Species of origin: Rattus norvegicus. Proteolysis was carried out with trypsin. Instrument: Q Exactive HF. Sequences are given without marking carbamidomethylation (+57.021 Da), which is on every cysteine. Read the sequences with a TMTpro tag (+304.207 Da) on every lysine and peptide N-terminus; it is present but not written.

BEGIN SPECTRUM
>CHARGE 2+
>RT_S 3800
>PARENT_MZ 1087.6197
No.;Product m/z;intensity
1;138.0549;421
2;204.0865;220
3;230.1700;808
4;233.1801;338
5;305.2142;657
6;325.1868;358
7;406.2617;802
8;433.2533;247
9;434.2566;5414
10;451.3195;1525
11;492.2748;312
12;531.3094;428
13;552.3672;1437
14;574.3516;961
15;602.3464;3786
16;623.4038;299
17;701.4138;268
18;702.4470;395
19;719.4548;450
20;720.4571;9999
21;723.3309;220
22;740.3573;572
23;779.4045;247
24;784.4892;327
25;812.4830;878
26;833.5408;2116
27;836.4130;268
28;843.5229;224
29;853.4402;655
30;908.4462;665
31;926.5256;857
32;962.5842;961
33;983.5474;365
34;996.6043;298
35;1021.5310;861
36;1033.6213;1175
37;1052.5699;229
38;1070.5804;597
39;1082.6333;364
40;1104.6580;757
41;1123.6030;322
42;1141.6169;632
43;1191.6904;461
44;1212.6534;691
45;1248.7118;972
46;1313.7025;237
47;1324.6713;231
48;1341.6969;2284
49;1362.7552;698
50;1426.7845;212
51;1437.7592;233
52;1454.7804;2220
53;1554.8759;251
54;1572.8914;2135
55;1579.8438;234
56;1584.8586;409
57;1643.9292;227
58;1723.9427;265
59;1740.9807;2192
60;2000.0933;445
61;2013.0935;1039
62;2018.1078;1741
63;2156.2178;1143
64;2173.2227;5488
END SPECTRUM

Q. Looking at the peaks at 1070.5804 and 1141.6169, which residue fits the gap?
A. The spacing of 71.0365 matches alanine (A), whose residue mass is 71.0371.

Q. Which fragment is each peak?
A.
y_1 451.32
y_2 552.37
y_3 623.40
y_4 720.46
y_5 833.54
y_6 962.58
y_7 1033.62
y_8 1104.66
y_9 1191.69
y_10 1248.71
y_11 1362.76
y_13 1572.89
y_14 1643.93
y_15 1740.98
b_1 434.26
b_2 531.31
b_3 602.35
b_5 812.48
b_6 926.53
b_7 983.55
b_8 1070.58
b_9 1141.62
b_10 1212.65
b_11 1341.70
b_12 1454.78
y_4-H2O 702.45
y_13-H2O 1554.88
b_8-H2O 1052.57
b_9-H2O 1123.60
b_11-NH3 1324.67
b_12-NH3 1437.76
a_1 406.26
a_3 574.35
a_5 784.49
a_11 1313.70
a_12 1426.78
int(PLN) 325.19
tag ion 305.21

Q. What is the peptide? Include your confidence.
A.
- EPAPLNGSAAELPATK (99%)

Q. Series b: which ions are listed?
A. b1, b2, b3, b5, b6, b7, b8, b9, b10, b11 and b12.

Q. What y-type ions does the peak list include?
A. y1, y2, y3, y4, y5, y6, y7, y8, y9, y10, y11, y13, y14 and y15.